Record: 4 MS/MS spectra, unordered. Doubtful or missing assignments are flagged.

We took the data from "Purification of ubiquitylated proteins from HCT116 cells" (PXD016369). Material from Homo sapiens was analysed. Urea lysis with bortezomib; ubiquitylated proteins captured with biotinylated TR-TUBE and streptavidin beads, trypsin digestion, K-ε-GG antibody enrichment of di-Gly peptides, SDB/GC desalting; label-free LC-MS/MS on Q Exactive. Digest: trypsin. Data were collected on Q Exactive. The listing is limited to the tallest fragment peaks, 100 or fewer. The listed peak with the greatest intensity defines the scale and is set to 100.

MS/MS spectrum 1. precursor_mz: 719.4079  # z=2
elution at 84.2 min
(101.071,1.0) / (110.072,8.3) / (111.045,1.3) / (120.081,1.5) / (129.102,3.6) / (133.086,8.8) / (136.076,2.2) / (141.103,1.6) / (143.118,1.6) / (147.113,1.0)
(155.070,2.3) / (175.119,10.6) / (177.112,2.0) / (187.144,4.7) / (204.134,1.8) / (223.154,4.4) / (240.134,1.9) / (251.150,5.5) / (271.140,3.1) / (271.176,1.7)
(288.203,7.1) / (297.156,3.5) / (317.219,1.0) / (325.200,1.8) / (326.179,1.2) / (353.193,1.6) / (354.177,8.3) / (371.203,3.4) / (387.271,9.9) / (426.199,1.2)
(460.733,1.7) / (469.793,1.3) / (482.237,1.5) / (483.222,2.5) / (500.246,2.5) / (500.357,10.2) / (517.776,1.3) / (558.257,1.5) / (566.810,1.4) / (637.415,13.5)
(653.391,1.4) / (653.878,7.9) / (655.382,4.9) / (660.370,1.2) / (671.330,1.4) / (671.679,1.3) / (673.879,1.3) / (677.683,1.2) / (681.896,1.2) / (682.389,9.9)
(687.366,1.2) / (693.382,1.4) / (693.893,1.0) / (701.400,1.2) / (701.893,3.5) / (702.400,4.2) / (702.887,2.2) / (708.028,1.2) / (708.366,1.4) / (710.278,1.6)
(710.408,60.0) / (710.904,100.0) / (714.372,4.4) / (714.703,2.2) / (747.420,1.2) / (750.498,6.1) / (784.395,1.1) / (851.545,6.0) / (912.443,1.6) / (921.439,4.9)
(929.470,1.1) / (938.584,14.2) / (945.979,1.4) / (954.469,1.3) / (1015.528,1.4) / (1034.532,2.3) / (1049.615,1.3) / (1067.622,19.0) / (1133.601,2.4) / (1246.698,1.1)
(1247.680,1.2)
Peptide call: QK(gg)ESTLHLVLR
How sure: 90%
Lower-ranked matches: none
Theoretical neutral mass: 1436.8100 Da; Cleavages seen: 10 of 10
Fragment ions: 175.119 -> y1+; 288.203 -> y2+; 387.271 -> y3+; 500.357 -> y4+; 637.415 -> y5+; 750.498 -> y6+; 851.545 -> y7+; 938.584 -> y8+; 469.793 -> y8++; 1067.622 -> y9+; 655.382 -> y10++; 371.203 -> b2+; 500.246 -> b3+; 271.176 -> y2-NH3+; 1049.615 -> y9-H2O+; 353.193 -> b2-H2O+; 354.177 -> b2-NH3+; 482.237 -> b3-H2O+; 483.222 -> b3-NH3+; 921.439 -> b7-NH3+; 460.733 -> b7-H2O++; 1034.532 -> b8-NH3+; 1133.601 -> b9-NH3+; 566.810 -> b9-H2O++; 101.071 -> a1+; 710.408 -> precursor-H2O++; 710.904 -> precursor-NH3++; 223.154 -> int(LH-CO); 251.150 -> int(LH); 110.072 -> imm H

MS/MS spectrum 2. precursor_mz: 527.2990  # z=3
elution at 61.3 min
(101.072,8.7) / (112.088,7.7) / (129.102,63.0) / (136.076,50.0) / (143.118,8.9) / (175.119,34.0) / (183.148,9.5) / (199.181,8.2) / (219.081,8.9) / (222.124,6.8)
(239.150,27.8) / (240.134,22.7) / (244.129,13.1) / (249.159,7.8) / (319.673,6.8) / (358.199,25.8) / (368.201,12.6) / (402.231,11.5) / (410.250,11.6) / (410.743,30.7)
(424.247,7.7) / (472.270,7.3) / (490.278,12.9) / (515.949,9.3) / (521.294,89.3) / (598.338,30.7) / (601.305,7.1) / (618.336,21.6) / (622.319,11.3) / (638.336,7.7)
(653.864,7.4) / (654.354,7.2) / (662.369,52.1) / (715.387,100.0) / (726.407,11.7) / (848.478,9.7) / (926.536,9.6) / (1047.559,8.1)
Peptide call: QKQNRPIPQW(ox)IR
How sure: 75%
Lower-ranked matches: none
Fragment ions: 175.119 -> y1+; 490.278 -> y3+; 618.336 -> y4+; 715.387 -> y5+; 358.199 -> y5++; 598.338 -> y9++; 662.369 -> y10++; 472.270 -> y3-H2O+; 601.305 -> y4-NH3+; 239.150 -> b2-H2O+; 240.134 -> b2-NH3+; 638.336 -> b5-NH3+; 319.673 -> b5-NH3++; 368.201 -> b6-NH3++; 848.478 -> b7-NH3+; 424.247 -> b7-H2O++; 101.072 -> a1+; 521.294 -> precursor-H2O+++; 112.088 -> imm R-NH3

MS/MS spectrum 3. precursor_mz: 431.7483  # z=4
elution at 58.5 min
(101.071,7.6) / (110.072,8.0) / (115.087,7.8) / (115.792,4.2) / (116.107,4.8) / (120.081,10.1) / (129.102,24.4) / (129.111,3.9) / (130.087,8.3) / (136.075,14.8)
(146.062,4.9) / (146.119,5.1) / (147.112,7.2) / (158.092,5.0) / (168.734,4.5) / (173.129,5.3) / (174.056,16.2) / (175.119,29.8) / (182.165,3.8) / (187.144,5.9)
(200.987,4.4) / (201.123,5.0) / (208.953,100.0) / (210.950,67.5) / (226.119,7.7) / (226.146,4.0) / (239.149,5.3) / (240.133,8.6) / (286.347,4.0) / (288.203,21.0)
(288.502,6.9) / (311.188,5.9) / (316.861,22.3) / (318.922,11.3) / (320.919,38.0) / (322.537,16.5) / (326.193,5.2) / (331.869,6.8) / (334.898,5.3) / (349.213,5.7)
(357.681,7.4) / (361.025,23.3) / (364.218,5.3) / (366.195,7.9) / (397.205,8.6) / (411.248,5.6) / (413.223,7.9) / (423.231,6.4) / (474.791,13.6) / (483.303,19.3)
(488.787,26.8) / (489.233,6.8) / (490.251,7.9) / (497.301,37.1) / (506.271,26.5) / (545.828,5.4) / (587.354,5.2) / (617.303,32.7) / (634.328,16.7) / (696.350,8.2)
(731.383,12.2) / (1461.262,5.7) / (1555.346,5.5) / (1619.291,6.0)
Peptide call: KQKQNRPIPQW(diox)IR
How sure: 40%
Lower-ranked matches: none
Fragment ions: 175.119 -> y1+; 288.203 -> y2+; 506.271 -> y3+; 634.328 -> y4+; 731.383 -> y5+; 366.195 -> y5++; 497.301 -> b8++; 331.869 -> b8+++; 545.828 -> b9++; 364.218 -> b9+++; 158.092 -> y1-NH3+; 617.303 -> y4-NH3+; 357.681 -> y5-NH3++; 239.149 -> b2-H2O+; 240.133 -> b2-NH3+; 120.081 -> b2-H2O++; 488.787 -> b8-NH3++; 101.071 -> imm Q

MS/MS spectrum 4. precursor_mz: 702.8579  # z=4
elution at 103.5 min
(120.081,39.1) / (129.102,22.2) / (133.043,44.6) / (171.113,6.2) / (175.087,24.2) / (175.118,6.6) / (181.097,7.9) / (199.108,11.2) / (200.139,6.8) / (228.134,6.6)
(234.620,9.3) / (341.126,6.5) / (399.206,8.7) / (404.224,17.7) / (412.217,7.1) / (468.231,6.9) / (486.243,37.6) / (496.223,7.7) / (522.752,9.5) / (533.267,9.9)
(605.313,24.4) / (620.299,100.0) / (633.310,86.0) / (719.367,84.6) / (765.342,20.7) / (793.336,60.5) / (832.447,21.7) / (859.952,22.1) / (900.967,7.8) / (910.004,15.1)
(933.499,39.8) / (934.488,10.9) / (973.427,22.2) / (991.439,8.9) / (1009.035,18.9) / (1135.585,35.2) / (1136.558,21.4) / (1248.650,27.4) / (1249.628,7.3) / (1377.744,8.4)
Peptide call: RNQSFC(cam)PTVNLDKLW(ox)TLVSEQTR
How sure: 90%
Lower-ranked matches: none
Theoretical neutral mass: 2807.4025 Da; Cleavages seen: 15 of 22
Fragment ions: 175.118 -> y1+; 404.224 -> y3+; 533.267 -> y4+; 620.299 -> y5+; 719.367 -> y6+; 832.447 -> y7+; 933.499 -> y8+; 1135.585 -> y9+; 1248.650 -> y10+; 859.952 -> y14++; 399.206 -> b3+; 486.243 -> b4+; 633.310 -> b5+; 793.336 -> b6+; 991.439 -> b8+; 496.223 -> b8++; 900.967 -> y15-NH3++; 468.231 -> b4-H2O+; 234.620 -> b4-H2O++; 973.427 -> b8-H2O+; 605.313 -> a5+; 765.342 -> a6+; 171.113 -> int(PT-CO); 181.097 -> int(PT-H2O); 199.108 -> int(PT); 200.139 -> int(NL-CO); 228.134 -> int(NL); 412.217 -> int(PTVN); 120.081 -> imm F; 133.043 -> imm C(cam)